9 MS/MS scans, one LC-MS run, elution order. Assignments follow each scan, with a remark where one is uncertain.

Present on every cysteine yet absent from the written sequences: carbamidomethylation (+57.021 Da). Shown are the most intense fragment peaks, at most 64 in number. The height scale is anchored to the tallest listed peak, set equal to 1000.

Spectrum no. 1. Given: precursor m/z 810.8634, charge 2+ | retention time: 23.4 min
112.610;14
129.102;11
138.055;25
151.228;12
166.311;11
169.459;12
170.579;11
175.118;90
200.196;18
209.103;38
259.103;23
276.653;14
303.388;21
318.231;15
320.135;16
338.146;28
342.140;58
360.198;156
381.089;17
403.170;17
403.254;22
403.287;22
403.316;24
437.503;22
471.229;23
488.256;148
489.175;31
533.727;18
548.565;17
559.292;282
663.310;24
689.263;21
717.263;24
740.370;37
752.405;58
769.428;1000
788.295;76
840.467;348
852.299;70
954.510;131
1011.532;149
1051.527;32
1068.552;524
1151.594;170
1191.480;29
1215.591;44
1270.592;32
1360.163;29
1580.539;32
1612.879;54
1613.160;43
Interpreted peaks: y1 at 175.118; y3 at 360.198; y4 at 488.256; y5 at 559.292; y7 at 769.428; y8 at 840.467; y9 at 954.510; y10 at 1011.532; y11 at 1068.552; y12 at 1215.591; b4 at 259.103; b10 at 852.299; y4-NH3 at 471.229; y7-NH3 at 752.405; y11-NH3 at 1051.527; y12-CH4SO at 1151.594; b5-CH4SO at 342.140; b6-CH4SO at 489.175; b9-CH4SO at 717.263; b10-CH4SO at 788.295
Possible sequences:
#1 SGGGM(ox)M(ox)GGNAPLAQGQR	very strong, 99%
Elemental formula: C62H105N23O24S2
Monoisotopic mass: 1619.7144 Da

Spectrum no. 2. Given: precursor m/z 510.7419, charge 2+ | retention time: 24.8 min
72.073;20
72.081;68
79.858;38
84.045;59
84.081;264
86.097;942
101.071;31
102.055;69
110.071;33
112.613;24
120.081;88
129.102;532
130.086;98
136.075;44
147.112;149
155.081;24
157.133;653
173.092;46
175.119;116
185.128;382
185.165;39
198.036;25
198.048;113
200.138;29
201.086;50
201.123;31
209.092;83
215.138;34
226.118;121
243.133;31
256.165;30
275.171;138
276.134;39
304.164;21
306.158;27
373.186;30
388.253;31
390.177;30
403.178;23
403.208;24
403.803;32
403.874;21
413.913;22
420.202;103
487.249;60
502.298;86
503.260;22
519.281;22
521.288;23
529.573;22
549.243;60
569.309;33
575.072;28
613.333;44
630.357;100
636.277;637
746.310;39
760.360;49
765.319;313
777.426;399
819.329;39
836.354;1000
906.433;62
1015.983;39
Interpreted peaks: y1 at 175.119; y2 at 306.158; y3 at 420.202; y4 at 549.243; y5 at 636.277; y6 at 765.319; y7 at 836.354; b2 at 185.128; b3 at 256.165; y3-NH3 at 403.178; y7-NH3 at 819.329; a2 at 157.133; internal-AE-CO at 173.092; internal-AE at 201.086; imm(E-H2O) at 84.045; imm(L/I) at 86.097; imm(E) at 102.055
Possible sequences:
#1 ALAESENMR	very strong, 99%
Elemental formula: C40H69N13O16S
Monoisotopic mass: 1019.4706 Da
Apparently also in the isolation window: DKFQNIGAK/2 at m/z 510.78, with y1 at 147.112; y3 at 275.171; y4 at 388.253; y5 at 502.298; y6 at 630.357; y7 at 777.426

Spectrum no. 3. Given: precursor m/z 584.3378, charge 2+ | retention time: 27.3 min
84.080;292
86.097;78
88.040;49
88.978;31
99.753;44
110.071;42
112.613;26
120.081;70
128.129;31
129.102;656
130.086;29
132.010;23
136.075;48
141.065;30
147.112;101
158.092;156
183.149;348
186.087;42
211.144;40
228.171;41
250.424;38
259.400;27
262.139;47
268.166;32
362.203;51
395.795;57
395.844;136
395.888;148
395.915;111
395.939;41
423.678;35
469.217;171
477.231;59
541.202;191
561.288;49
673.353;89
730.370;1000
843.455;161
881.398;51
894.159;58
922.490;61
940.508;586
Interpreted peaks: y1 at 147.112; y3 at 362.203; y4 at 477.231; y6 at 673.353; y7 at 730.370; y8 at 843.455; y9 at 940.508; b2 at 228.171; y1-H2O at 129.102; y1-NH3 at 130.086; y9-H2O at 922.490; b2-NH3 at 211.144; internal-PIG at 268.166; imm(K-NH3) at 84.080; imm(L/I) at 86.097; imm(D) at 88.040
Possible sequences:
#1 KVPIGPVDQSK	very strong, 99%
Elemental formula: C52H90N14O16
Monoisotopic mass: 1166.6659 Da

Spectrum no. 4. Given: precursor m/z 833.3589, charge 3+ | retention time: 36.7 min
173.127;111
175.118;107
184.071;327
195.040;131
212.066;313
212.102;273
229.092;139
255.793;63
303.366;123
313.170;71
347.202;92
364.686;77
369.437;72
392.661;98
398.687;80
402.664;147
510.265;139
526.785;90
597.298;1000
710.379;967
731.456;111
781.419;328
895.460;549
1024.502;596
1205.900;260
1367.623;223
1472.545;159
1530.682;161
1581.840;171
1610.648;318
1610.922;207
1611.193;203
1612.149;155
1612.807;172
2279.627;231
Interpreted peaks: y1 at 175.118; y3 at 347.202; y4 at 510.265; y5 at 597.298; y6 at 710.379; y7 at 781.419; y8 at 895.460; y9 at 1024.502; y12 at 1367.623; y13 at 1530.682; b2 at 229.092; b2-NH3 at 212.066; internal-NP at 212.102
Possible sequences:
#1 NNPNYNNHYNNDENALSYTAR	very strong, 99%
Elemental formula: C104H148N34O39
Monoisotopic mass: 2497.0643 Da

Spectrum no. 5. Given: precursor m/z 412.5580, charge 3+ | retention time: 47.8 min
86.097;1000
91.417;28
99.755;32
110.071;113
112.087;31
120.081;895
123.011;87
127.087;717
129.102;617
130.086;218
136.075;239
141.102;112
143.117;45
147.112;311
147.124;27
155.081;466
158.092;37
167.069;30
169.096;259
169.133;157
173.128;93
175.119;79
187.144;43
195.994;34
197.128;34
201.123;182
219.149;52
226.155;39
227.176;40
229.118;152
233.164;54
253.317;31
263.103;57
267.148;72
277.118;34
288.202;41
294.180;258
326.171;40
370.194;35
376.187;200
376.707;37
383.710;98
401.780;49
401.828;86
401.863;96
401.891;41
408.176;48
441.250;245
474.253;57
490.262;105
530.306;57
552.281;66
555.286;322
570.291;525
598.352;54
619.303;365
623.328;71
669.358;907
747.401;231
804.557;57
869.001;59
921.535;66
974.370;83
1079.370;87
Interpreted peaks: y1 at 175.119; y2 at 288.202; y4 at 490.262; y5 at 619.303; y6 at 747.401; b3 at 376.187; y1-NH3 at 158.092; a2 at 233.164; imm(L/I) at 86.097; imm(R-NH3) at 112.087; imm(F) at 120.081
Possible sequences:
#1 LFDIKEDSLR	very strong, 98%
Elemental formula: C55H90N14O18
Monoisotopic mass: 1234.6558 Da

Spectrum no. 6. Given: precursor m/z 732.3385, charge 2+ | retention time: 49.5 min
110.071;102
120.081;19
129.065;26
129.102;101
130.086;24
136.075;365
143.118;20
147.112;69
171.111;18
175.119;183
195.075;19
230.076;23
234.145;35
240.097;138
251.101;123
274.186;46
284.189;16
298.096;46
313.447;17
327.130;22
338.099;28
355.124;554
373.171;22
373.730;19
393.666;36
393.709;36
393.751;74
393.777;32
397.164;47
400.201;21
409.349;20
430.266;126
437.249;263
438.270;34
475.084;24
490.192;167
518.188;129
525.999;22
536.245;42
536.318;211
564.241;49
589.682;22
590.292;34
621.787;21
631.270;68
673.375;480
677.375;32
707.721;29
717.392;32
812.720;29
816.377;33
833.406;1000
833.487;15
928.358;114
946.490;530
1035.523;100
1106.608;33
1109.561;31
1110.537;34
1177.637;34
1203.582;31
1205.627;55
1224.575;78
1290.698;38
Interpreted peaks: y1 at 175.119; y2 at 274.186; y3 at 437.249; y4 at 536.318; y5 at 673.375; y6 at 833.406; y7 at 946.490; y8 at 1109.561; y9 at 1224.575; b2 at 240.097; b3 at 355.124; b4 at 518.188; b5 at 631.270; b7 at 928.358; y6-NH3 at 816.377; b3-NH3 at 338.099; a3 at 327.130; a4 at 490.192; internal-CH at 298.096; internal-CHV at 397.164; imm(H) at 110.071; imm(Y) at 136.075
Possible sequences:
#1 (pyro)-QQDYICHVYVR	very strong, 99%
Elemental formula: C65H94N18O19S
Monoisotopic mass: 1462.6663 Da

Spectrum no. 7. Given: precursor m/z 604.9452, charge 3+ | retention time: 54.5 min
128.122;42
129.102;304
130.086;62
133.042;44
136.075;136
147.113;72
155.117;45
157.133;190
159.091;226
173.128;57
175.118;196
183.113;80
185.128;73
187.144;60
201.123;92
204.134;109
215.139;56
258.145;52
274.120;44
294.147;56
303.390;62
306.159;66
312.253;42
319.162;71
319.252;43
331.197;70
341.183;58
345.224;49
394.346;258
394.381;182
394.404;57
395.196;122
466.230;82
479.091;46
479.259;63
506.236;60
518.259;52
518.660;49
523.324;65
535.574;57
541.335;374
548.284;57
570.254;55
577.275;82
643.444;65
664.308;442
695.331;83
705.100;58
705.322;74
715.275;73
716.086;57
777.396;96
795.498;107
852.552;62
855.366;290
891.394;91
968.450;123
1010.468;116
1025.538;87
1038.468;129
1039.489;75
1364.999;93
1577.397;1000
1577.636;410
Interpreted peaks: y1 at 147.113; y2 at 204.134; y3 at 319.162; y4 at 466.230; y6 at 695.331; y7 at 855.366; y8 at 968.450; y9 at 1039.489; y1-H2O at 129.102; y1-NH3 at 130.086; imm(C(cam)) at 133.042
Possible sequences:
#1 LNSDACLALCTQFDGK	strong, 85%
Elemental formula: C75H121N21O27S2
Monoisotopic mass: 1811.8182 Da
Apparently also in the isolation window: TFDREGQGFISAAEMR/3 at m/z 605.62, with y1 at 175.118; y2 at 306.159; y4 at 506.236; y5 at 577.275; y6 at 664.308; y7 at 777.396; b8 at 891.394; b9 at 1038.468

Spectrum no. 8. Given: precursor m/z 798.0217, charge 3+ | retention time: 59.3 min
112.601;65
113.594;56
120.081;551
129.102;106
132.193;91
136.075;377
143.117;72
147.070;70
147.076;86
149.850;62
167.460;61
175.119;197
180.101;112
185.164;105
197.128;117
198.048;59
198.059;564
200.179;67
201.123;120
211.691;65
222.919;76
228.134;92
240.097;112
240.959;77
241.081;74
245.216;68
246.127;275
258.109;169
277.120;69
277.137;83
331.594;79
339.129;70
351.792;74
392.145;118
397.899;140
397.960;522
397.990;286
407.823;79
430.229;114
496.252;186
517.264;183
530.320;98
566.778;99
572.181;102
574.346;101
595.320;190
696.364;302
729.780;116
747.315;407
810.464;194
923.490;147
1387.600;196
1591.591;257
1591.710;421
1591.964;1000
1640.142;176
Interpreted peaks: y1 at 175.119; y4 at 496.252; y5 at 595.320; y6 at 696.364; y8 at 923.490; y12 at 1387.600; b2 at 258.109; b2-H2O at 240.097; b2-NH3 at 241.081; imm(Y) at 136.075
Possible sequences:
#1 EQLDGADIYSGCCNLTVAYSR	strong, 90%
Elemental formula: C99H154N28O37S2
Monoisotopic mass: 2391.0471 Da

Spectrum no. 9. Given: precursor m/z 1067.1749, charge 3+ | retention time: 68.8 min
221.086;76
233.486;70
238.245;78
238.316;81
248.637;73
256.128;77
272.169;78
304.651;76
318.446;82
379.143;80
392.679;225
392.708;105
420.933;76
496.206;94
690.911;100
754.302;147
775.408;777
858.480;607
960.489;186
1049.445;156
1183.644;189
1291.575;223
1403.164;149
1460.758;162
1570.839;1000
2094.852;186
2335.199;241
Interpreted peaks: y2 at 272.169; y7 at 775.408; y9 at 960.489; y12 at 1291.575; b7 at 858.480; b10 at 1183.644; internal-PAS at 256.128; internal-CFA at 379.143
Possible sequences:
#1 LTVRPYQPVEFECFAASEDGQPASFTPR	weak, 60%

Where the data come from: The sample is from Schistosoma mansoni. Sample conditions: material: esophageal fragment of adult worm; time: adult, 45 days after mouse infection. Proteolytic enzyme: trypsin. The mass spectrometer used for acquisition was Q Exactive HF.